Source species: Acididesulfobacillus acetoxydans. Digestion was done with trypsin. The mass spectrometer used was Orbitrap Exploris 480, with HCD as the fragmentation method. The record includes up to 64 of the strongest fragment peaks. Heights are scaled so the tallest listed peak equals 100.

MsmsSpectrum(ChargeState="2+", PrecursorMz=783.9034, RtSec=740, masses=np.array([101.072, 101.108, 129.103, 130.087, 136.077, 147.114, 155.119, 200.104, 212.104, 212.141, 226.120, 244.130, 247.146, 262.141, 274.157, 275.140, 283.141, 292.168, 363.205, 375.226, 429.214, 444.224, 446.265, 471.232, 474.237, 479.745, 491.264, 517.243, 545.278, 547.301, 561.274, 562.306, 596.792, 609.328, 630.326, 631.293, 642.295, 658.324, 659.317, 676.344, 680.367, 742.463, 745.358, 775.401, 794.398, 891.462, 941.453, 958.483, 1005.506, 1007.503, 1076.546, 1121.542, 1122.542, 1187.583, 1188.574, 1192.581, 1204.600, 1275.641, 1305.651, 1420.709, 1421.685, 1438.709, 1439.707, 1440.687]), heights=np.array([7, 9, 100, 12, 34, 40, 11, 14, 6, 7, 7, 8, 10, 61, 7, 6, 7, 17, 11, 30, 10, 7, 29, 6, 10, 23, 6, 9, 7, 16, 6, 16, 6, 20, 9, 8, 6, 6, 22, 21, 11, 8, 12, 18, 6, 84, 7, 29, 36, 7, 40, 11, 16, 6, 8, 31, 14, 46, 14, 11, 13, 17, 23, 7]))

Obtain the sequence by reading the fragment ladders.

Precursor m/z 783.9034, charge 2+, neutral mass 1565.792 Da.

y ions, from the C-terminus, starting at water plus a proton (19.018):
y1 147.114: +128.096 = K
y2 262.141: +115.027 = D
y3 375.226: +113.085 = L/I
y4 446.265: +71.039 = A
y5 609.328: +163.063 = Y
y6 680.367: +71.039 = A
y7 794.398: +114.031 = N
y8 891.462: +97.064 = P
y9 1005.506: +114.044 = N
y10 1076.546: +71.040 = A
y11 1204.600: +128.054 = Q
y12 1275.641: +71.041 = A
y13 1438.709: +163.068 = Y
Last y ion to whole peptide (MH+): 128.09 = K

b ions, from the N-terminus, starting at a proton (1.007):
b2 292.168: +291.161 = a gap that may be K + Y (this step gives no order)
b3 363.205: +71.037 = A
b4 491.264: +128.059 = Q
b5 562.306: +71.042 = A
b6 676.344: +114.038 = N
b(n) 958.483: +282.139 = a gap, left open
b(n) 1121.542: +163.059 = Y
b(n) 1192.581: +71.039 = A
b(n) 1305.651: +113.070 = L/I
From the last b ion to the whole peptide (MH+ - H2O): 243.14 = a gap that may be D + K, or R + S (this step gives no order)

Match = KYAQANPNAYAIDK, mass (calc.) = 1565.784 Da. Telling L from I takes more than these masses.

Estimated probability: 99%
Explained peaks: 147.114 y1; 262.141 y2; 375.226 y3; 446.265 y4; 609.328 y5; 680.367 y6; 794.398 y7; 891.462 y8; 1005.506 y9; 1076.546 y10; 1204.600 y11; 1275.641 y12; 1438.709 y13; 292.168 b2; 363.205 b3; 491.264 b4; 562.306 b5; 676.344 b6; 444.224 b8(2+); 958.483 b9; 479.745 b9(2+); 1121.542 b10; 561.274 b10(2+); 1192.581 b11; 596.792 b11(2+); 1305.651 b12; 1420.709 b13; 129.103 y1-H2O; 130.087 y1-NH3; 244.130 y2-H2O; 1187.583 y11-NH3; 1421.685 y13-NH3; 274.157 b2-H2O; 275.140 b2-NH3; 474.237 b4-NH3; 545.278 b5-NH3; 659.317 b6-NH3; 941.453 b9-NH3; 471.232 b9-NH3(2+); 101.108 a1; 775.401 precursor-NH3(2+); 200.104 int AQ; 212.104 int NP; 283.141 int ANP; 517.243 int PNAYA; 630.326 int PNAYAI; 101.072 imm Q; 136.077 imm Y; 1439.707 y13 iso1